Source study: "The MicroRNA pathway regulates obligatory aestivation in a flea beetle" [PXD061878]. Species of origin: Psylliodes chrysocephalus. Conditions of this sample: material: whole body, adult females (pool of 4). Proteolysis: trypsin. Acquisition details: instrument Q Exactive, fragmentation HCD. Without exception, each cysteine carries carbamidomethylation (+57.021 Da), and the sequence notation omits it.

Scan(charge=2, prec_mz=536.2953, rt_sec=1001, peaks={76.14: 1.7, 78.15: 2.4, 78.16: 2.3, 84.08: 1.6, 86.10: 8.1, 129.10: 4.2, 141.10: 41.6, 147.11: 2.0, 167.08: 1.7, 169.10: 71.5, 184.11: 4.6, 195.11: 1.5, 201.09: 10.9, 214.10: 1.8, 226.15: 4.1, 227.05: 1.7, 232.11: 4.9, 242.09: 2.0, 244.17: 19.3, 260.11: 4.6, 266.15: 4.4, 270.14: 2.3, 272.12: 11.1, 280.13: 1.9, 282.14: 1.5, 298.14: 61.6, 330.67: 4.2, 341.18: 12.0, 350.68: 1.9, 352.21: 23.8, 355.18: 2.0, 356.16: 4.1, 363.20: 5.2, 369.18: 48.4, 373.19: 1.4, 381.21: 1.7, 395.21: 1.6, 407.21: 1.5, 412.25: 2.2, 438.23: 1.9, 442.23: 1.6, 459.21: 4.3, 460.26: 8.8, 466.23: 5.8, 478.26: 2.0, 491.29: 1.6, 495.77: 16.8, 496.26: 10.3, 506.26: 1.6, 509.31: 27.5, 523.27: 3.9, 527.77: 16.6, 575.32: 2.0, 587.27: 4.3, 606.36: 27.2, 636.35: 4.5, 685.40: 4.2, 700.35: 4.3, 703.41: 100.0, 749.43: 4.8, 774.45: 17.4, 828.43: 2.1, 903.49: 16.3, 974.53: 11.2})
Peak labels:
- 84.08: imm K-NH3
- 129.10: y1-H2O
- 141.10: a2
- 147.11: y1
- 169.10: b2
- 195.11: PP internal
- 201.09: AE internal
- 226.15: y2-H2O
- 244.17: y2
- 266.15: APP internal
- 270.14: a3
- 272.12: AEA internal
- 280.13: b3-H2O
- 298.14: b3
- 341.18: a4
- 352.21: y7++
- 363.20: APPP internal
- 369.18: b4
- 412.25: y4
- 438.23: a5
- 460.26: PPPPA internal
- 466.23: b5
- 509.31: y5
- 606.36: y6
- 703.41: y7
- 774.45: y8
- 828.43: b9
- 903.49: y9
- 974.53: y10
Match: PAEAPPPPAPK - confident, 99%
PTMs: none
Molecular formula: C50H78N12O14
Calculated monoisotopic mass: 1070.5760 Da
Backbone bonds with an ion: 9 of 10
Species: Psylliodes chrysocephalus
Observed mass: 1070.576 Da